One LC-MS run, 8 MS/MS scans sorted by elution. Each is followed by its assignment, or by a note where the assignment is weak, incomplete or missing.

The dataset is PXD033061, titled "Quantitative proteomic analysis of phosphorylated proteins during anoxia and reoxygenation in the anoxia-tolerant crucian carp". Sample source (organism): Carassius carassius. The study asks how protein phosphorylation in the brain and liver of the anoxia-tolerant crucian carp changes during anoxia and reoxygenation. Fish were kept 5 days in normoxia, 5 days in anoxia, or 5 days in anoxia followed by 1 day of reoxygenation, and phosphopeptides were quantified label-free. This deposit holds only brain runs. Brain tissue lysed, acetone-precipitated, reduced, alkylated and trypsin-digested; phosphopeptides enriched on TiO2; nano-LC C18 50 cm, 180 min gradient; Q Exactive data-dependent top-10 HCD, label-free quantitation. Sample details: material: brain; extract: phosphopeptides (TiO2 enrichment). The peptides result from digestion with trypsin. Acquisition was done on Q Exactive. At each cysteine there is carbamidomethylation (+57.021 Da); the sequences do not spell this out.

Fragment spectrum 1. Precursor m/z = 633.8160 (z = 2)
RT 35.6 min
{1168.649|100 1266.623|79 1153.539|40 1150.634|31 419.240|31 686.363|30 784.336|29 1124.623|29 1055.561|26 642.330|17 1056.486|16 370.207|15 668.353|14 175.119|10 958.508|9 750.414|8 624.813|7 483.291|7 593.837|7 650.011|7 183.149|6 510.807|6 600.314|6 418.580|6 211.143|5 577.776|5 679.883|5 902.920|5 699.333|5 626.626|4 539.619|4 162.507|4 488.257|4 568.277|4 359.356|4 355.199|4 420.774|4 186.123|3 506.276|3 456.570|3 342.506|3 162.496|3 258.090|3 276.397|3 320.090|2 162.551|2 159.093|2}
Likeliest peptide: LPSGKPTS[Phospho]PFR 90% / LPSGKPT[Phospho]SPFR 10%
The site of the modification is ambiguous.
Mods: phosphorylation on S8; Elemental formula: C54H88N15O18P; Cleavages seen: 6 of 10
Assignments under the best match:
y1: 175.12
a2: 183.15
b2: 211.14
b4: 355.20
internal-PSGK: 370.21
y3: 419.24
b5: 483.29
y4-H3PO4: 488.26
precursor-H2O++: 624.81
y6-H3PO4: 686.36
b8-H3PO4: 750.41
y6: 784.34
y9-H3PO4: 958.51
y10-H3PO4: 1055.56
y9: 1056.49
y10: 1153.54
precursor: 1266.62

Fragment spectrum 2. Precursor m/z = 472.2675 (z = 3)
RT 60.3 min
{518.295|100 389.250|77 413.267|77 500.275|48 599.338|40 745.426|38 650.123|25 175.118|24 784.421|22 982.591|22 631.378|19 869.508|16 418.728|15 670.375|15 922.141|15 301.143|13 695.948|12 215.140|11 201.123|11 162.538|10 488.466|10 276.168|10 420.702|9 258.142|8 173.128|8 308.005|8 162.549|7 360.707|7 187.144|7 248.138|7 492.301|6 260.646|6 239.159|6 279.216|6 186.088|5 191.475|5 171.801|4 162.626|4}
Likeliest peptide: KEEIVANLELTR 99%
Mods: none; Elemental formula: C61H107N17O21; Cleavages seen: 9 of 11; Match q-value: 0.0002
Assignments:
y1: 175.12
internal-AN: 186.09
internal-LT-CO: 187.14
internal-LT: 215.14
b2: 258.14
y2: 276.17
y3: 389.25
b4: 500.28
y4: 518.30
b5: 599.34
y5: 631.38
b6: 670.38
y6: 745.43
b7: 784.42

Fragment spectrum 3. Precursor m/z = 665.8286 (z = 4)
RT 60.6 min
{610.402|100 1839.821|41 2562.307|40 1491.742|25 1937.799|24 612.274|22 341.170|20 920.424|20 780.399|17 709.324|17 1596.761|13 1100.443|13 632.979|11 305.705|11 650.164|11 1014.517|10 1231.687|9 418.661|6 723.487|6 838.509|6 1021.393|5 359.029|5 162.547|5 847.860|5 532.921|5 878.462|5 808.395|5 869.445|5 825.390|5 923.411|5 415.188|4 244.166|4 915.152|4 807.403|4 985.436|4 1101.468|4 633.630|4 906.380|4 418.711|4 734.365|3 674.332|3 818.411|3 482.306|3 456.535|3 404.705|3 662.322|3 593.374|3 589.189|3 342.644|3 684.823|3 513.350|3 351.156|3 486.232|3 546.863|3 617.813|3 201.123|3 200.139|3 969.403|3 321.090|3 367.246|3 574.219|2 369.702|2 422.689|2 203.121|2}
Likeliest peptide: REEAGS[Phospho]PVDSKTELDQDLPLRPK 99%
Mods: phosphorylation on S6; Elemental formula: C109H183N32O43P; Cleavages seen: 10 of 22; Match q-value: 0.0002
Assignments:
y2: 244.17
y5++: 305.71
internal-PLR: 367.25
b8-H3PO4++: 404.71
b3: 415.19
b4: 486.23
y4: 513.35
y5-NH3: 593.37
y5: 610.40
b6-H3PO4: 612.27
b13-H3PO4++: 684.82
b7-H3PO4: 709.32
y6: 723.49
b8-H3PO4: 808.40
y7: 838.51
b15++: 847.86
y15-NH3++: 869.45
b8: 906.38
b17-H3PO4++: 920.42
b9-H3PO4: 923.41
b17++: 969.40
b9: 1021.39
b15-H3PO4: 1596.76
b17-H3PO4: 1839.82
b17: 1937.80

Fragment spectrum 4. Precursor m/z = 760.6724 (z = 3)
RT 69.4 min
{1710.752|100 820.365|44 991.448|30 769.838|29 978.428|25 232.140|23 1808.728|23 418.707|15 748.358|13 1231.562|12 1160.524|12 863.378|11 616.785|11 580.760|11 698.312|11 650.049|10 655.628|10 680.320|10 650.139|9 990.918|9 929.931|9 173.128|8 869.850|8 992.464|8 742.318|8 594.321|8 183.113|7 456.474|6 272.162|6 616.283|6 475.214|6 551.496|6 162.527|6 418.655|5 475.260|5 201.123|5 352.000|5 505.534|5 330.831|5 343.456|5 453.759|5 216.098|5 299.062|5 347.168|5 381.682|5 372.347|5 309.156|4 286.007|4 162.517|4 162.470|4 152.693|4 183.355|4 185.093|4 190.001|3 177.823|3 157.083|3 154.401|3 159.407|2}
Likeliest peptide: VTTGLATGSYAS[Phospho]LDDASDKDGR 99%
Mods: phosphorylation on S12; Elemental formula: C90H147N26O41P; Cleavages seen: 7 of 21
Assignments:
a2: 173.13
b2-H2O: 183.11
b2: 201.12
y2: 232.14
internal-TGL: 272.16
y3: 347.17
y4: 475.26
y11-H3PO4++: 580.76
y12-H3PO4++: 616.28
y7: 748.36
y15-H3PO4++: 769.84
y16-H3PO4++: 820.37
y8: 863.38
y20-H3PO4++: 991.45
y11-H3PO4: 1160.52
y12-H3PO4: 1231.56
y17-H3PO4: 1710.75
y17: 1808.73

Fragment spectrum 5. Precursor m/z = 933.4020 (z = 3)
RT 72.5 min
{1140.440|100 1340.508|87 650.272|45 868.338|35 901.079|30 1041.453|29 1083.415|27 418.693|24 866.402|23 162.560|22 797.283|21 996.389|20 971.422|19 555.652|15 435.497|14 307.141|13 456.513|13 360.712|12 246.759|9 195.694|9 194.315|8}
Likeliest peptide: SEQHIDNFSLSTVAEGSQANDCTCK 90%
Mods: only the fixed ones; Elemental formula: C112H176N34O46S2; Cleavages seen: 8 of 24; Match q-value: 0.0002
Assignments:
y2: 307.14
y6: 797.28
y7: 868.34
b8: 971.42
y8: 996.39
y9: 1083.42
y10: 1140.44
y12: 1340.51

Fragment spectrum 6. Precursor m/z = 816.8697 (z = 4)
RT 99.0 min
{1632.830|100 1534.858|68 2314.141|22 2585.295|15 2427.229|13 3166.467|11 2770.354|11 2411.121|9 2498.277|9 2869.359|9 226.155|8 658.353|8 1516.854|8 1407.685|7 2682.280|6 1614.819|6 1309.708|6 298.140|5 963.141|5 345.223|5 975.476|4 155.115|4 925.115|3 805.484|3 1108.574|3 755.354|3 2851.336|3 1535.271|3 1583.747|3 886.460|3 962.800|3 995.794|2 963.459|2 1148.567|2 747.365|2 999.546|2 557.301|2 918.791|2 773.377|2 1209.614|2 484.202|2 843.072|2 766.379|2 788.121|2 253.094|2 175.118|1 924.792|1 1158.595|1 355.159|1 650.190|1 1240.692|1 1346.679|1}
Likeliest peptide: S[Phospho]IDGESALGDTLDRLS[Phospho]QHTSSEPVHSLPR 60% / S[Phospho]IDGESALGDT[Phospho]LDRLSQHTSSEPVHSLPR 30%
The site of the modification is ambiguous.
Assignments under the best match:
y1: 175.12
a2: 253.09
b3-H3PO4: 298.14
b4-H3PO4: 355.16
b5-H3PO4: 484.20
y19+++: 747.37
b8-H3PO4: 755.35
y10: 1108.57
y11: 1209.61
y12: 1346.68
y21-H3PO4: 2314.14
y22-H3PO4: 2427.23
y23-H3PO4: 2498.28
y24-H3PO4: 2585.30
y26-H2O: 2851.34
y26: 2869.36

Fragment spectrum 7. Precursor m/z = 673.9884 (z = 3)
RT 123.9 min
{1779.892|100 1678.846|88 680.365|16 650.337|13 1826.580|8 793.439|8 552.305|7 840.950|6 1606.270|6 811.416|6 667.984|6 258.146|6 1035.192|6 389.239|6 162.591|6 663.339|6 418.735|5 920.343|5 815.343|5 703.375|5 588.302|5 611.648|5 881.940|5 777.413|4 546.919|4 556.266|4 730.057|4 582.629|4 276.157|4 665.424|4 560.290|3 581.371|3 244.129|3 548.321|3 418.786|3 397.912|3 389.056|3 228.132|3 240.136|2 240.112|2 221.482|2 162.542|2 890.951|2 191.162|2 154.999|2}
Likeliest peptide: AATGS[Phospho]FNRDNLLQYLEK 98%
Mods: phosphorylation on S5; Elemental formula: C85H135N24O31P; Cleavages seen: 7 of 16; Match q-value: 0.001
Assignments:
internal-NL: 228.13
b3: 244.13
y2-H2O: 258.15
y2: 276.16
y3: 389.24
y4: 552.31
y5-NH3: 663.34
precursor-H2O+++: 667.98
y5: 680.37
y11++: 703.38
y6: 793.44
y13-H3PO4++: 811.42
y14-H3PO4: 1678.85
y15-H3PO4: 1779.89

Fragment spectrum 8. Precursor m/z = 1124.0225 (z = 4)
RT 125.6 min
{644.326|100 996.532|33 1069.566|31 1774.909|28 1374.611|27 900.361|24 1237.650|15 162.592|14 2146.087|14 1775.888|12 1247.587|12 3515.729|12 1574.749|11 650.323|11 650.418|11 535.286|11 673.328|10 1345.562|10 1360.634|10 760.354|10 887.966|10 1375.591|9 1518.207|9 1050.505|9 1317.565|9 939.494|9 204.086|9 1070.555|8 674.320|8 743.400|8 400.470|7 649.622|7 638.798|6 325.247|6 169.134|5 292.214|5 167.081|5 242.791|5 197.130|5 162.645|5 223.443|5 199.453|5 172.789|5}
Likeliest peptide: RLS[Phospho]DSNFMSNLPNGYMSDLQRPDPPQQSPAPVLSPGSQER 30% / RLSDS[Phospho]NFMSNLPNGYMSDLQRPDPPQQSPAPVLSPGSQER 25%
The site of the modification is ambiguous.
Assignments under the best match:
y10++: 535.29
y6: 673.33
y7: 760.35
y17++: 887.97
b7: 900.36
y10: 1069.57
y12: 1237.65
y34+++: 1247.59
a11: 1317.57
b11: 1345.56
y29++: 1574.75
y17: 1774.91